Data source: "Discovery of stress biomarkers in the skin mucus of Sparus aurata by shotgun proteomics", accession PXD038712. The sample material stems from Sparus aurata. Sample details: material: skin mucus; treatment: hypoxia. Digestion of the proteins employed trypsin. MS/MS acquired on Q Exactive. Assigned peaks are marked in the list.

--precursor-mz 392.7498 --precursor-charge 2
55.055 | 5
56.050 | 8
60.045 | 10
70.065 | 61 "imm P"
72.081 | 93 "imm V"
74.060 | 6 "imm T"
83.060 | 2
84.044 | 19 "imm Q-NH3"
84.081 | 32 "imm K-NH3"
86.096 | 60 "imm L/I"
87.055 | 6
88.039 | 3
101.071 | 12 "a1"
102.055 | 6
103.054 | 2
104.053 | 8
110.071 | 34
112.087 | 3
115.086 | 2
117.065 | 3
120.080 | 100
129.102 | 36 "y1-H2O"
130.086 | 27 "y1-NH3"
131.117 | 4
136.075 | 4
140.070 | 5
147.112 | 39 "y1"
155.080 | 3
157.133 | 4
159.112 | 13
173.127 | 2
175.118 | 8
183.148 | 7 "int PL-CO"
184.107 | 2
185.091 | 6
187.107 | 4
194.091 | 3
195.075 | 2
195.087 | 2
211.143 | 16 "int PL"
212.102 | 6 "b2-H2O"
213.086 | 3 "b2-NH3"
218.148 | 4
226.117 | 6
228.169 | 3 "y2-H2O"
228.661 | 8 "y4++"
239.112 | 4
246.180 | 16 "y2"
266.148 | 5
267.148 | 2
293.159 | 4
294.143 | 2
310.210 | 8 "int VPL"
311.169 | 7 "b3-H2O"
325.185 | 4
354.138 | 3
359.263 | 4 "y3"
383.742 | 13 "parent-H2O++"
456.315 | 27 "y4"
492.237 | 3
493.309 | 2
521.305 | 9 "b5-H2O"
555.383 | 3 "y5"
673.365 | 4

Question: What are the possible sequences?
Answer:
* QTVPLVK - high

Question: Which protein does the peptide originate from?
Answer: Adenylate kinase 2, mitochondrial (AK2, A0A671XBJ9), residues 195 to 201.

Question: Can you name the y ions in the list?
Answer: y1, y2, y3, y4 and y5.

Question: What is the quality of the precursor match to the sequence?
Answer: Against the calculated m/z of 392.7500, the error is -0.5 ppm.